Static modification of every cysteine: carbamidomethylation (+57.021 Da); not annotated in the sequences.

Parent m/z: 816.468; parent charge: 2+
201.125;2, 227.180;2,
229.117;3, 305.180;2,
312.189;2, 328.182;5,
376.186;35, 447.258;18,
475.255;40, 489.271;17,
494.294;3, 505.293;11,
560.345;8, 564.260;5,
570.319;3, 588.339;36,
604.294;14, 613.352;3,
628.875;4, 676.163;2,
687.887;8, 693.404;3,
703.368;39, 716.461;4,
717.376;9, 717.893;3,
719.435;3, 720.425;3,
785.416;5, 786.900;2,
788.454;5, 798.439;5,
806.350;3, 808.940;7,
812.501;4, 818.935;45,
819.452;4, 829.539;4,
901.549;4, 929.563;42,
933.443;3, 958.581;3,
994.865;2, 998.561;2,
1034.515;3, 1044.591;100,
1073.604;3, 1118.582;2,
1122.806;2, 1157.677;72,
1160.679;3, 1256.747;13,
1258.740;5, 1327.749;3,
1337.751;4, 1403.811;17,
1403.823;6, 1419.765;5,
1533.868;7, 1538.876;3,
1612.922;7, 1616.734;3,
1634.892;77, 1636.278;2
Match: VEFVLDLPK(hib)TVTGK
Posterior probability: 0.90
Molecular formula: C76H126N16O23
Share of listed intensity explained: 63%
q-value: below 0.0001
Protein match: Acyl-coenzyme A synthetase ACSM2, mitochondrial (Acsm2, Q8K0L3)
Organism: Mus musculus
Measured neutral mass: 1630.921 Da
Residues whose order the peaks leave open: V1-E2, L7-P8, T10-V11, T12-K14
Fragment ions:
201.125;2 a2, 227.180;2 ?,
229.117;3 b2, 305.180;2 y3,
312.189;2 int(PK(hib)), 328.182;5 ?,
376.186;35 b3, 447.258;18 a4,
475.255;40 b4, 489.271;17 int(EFVL),
494.294;3 ?, 505.293;11 y5,
560.345;8 a5, 564.260;5 ?,
570.319;3 b5-H2O, 588.339;36 b5,
604.294;14 ?, 613.352;3 int(PK(hib)TVT),
628.875;4 y11^2, 676.163;2 ?,
687.887;8 ?, 693.404;3 y12-H2O^2,
703.368;39 b6, 716.461;4 ?,
717.376;9 ?, 717.893;3 ?,
719.435;3 y6, 720.425;3 ?,
785.416;5 ?, 786.900;2 ?,
788.454;5 ?, 798.439;5 b7-H2O,
806.350;3 ?, 808.940;7 ?,
812.501;4 ?, 818.935;45 ?,
819.452;4 ?, 829.539;4 ?,
901.549;4 ?, 929.563;42 y8,
933.443;3 ?, 958.581;3 ?,
994.865;2 ?, 998.561;2 ?,
1034.515;3 ?, 1044.591;100 y9,
1073.604;3 ?, 1118.582;2 ?,
1122.806;2 ?, 1157.677;72 y10,
1160.679;3 ?, 1256.747;13 y11,
1258.740;5 ?, 1327.749;3 b11,
1337.751;4 ?, 1403.811;17 y12,
1403.823;6 ?, 1419.765;5 ?,
1533.868;7 ?, 1538.876;3 ?,
1612.922;7 ?, 1616.734;3 ?,
1634.892;77 ?, 1636.278;2 ?

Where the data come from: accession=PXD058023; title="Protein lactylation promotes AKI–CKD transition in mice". The sample was sourced from Mus musculus. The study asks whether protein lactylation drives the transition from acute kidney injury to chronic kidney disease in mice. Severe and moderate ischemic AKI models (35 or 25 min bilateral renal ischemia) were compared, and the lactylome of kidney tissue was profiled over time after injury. Sample details: material: kidney. Digested with trypsin. Instrument = timsTOF Pro. The software merged each recognised isotope cluster into one peak at charge 1.